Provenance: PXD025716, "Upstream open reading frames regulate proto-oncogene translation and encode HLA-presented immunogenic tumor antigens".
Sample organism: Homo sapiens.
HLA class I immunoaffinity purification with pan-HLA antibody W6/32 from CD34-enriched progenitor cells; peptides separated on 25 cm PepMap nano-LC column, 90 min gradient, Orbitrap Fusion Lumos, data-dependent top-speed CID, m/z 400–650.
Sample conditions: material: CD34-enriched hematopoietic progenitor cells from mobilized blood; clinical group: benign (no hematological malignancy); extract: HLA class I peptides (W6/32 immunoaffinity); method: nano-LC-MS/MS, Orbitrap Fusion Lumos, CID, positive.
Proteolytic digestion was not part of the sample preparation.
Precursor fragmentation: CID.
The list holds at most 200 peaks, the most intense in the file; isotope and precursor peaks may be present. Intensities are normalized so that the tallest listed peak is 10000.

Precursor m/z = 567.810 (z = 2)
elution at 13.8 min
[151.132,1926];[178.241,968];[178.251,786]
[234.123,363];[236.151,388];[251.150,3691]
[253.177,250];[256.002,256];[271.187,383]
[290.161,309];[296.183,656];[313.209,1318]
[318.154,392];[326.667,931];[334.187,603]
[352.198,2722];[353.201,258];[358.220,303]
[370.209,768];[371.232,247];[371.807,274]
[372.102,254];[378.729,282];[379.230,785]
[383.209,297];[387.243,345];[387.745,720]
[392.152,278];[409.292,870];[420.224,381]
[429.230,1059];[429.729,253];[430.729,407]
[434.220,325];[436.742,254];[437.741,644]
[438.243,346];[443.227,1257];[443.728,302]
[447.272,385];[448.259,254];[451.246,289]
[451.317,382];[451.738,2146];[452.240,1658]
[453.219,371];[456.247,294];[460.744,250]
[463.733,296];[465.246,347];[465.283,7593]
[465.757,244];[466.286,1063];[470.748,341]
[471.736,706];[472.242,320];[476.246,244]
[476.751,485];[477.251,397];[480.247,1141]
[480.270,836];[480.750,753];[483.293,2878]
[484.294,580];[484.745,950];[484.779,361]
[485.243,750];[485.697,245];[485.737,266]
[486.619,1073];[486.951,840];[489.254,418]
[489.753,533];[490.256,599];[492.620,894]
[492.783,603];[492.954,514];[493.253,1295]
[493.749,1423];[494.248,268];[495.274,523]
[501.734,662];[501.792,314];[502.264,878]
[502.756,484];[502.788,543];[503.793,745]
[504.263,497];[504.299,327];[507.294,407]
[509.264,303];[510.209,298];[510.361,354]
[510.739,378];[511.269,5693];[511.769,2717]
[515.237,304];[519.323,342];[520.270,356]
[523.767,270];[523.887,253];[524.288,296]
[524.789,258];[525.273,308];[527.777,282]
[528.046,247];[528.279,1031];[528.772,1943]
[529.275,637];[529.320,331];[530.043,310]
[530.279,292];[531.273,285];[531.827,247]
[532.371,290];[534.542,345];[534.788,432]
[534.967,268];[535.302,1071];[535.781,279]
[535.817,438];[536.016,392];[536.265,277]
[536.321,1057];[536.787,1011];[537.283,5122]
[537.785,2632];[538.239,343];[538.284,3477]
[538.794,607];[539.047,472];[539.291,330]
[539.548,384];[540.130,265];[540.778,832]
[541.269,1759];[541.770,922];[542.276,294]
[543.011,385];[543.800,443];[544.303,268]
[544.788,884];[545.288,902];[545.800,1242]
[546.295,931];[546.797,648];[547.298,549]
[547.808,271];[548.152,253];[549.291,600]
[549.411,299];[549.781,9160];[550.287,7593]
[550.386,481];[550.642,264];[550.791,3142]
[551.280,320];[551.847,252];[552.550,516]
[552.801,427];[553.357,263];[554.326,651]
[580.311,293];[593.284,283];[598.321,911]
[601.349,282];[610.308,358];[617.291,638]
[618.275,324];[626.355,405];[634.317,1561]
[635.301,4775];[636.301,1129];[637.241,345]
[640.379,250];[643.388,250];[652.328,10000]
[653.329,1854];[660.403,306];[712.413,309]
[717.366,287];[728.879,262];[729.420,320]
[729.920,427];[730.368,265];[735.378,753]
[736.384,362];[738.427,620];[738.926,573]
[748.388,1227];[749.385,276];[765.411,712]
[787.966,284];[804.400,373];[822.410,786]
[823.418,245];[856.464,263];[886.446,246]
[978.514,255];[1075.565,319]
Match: RRSHDLHTL (high, 99%)
PTMs: none
Source protein: Arf-GAP with coiled-coil, ANK repeat and PH domain-containing protein 1 (ACAP1, Q15027)
Observed mass: 1133.605 Da
Labelled peaks: 370.21 (y3+ +HTL); 483.29 (y4+ +L); 598.32 (y5+ +D); 735.38 (y6+ +H); 822.41 (y7+ +S); 978.51 (y8+ +R); 313.21 (b2+ +RR); 652.33 (b5+ +SHD); 326.67 (b5++); 765.41 (b6+ +L); 383.21 (b6++); 451.74 (b7++ +H); 502.26 (b8++ +T); 352.20 (y3-H2O+); 465.28 (y4-H2O+); 580.31 (y5-H2O+); 717.37 (y6-H2O+); 804.40 (y7-H2O+); 296.18 (b2-NH3+); 520.27 (b4-NH3+); 634.32 (b5-H2O+); 635.30 (b5-NH3+); 318.15 (b5-NH3++); 748.39 (b6-NH3+); 443.23 (b7-NH3++); 493.25 (b8-H2O++); 493.75 (b8-NH3++); 353.20 (y3-H2O+ isotope); 443.73 (b7-NH3++ isotope); 452.24 (b7++ isotope); 466.29 (y4-H2O+ isotope); 484.29 (y4+ isotope); 494.25 (b8-NH3++ isotope); 636.30 (b5-NH3+ isotope); 653.33 (b5+ isotope); 736.38 (y6+ isotope); 749.39 (b6-NH3+ isotope); 823.42 (y7+ isotope)